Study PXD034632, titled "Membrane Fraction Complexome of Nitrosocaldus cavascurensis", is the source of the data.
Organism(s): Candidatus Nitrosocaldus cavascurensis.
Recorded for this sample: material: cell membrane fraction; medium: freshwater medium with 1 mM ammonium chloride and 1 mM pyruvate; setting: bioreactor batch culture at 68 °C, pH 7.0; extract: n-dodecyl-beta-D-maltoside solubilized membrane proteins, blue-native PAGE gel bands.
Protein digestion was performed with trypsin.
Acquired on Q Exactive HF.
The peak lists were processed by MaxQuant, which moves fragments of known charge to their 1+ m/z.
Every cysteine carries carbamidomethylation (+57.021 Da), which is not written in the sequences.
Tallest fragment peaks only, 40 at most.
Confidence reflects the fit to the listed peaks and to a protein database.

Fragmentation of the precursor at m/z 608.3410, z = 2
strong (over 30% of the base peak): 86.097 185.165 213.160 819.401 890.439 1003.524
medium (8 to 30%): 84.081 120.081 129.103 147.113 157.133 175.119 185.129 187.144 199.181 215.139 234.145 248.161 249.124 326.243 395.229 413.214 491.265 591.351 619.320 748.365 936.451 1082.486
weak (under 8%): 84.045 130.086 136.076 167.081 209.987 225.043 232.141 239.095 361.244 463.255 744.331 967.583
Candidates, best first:
- VLLAAEQCAIK - very high, 99%
Modified residues: only the fixed ones
Molecular formula: C53H94N14O16S
Monoisotopic mass: 1214.6693 Da
Intensity explained: 74%
Taxon: Candidatus Nitrosocaldus
Order not shown by the fragments: V1-L2, C8-I10
Ion assignments: 147.113 = y1, 491.265 = y4, 619.320 = y5, 748.365 = y6, 819.401 = y7, 890.439 = y8, 1003.524 = y9, 213.160 = b2, 326.243 = b3, 129.103 = y1-H2O, 130.086 = y1-NH3, 185.165 = a2, 157.133 = int. LA-CO, 185.129 = int. LA, 84.045 = immonium E-H2O, 84.081 = immonium K-NH3, 86.097 = immonium L/I